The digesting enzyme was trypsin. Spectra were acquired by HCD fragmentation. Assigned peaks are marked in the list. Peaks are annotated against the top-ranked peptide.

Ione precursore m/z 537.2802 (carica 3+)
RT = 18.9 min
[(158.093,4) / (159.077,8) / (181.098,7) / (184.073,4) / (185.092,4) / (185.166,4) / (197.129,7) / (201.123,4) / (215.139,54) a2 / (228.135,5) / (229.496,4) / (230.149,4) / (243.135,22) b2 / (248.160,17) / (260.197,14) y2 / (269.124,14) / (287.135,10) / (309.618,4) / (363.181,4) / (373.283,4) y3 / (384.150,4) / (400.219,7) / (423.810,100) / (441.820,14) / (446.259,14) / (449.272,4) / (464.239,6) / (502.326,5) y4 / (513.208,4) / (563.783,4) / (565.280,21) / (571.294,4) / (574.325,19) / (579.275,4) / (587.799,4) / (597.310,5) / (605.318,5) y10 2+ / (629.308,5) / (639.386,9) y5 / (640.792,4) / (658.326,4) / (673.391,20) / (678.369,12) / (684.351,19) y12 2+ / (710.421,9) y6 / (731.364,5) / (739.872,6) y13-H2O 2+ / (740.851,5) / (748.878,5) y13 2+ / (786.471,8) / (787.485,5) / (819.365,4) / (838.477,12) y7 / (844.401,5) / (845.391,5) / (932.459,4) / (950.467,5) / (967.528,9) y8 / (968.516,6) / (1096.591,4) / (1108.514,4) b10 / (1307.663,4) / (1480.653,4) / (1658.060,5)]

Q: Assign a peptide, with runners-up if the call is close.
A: LEGTNQEQAHEIIK
Confidence: 99%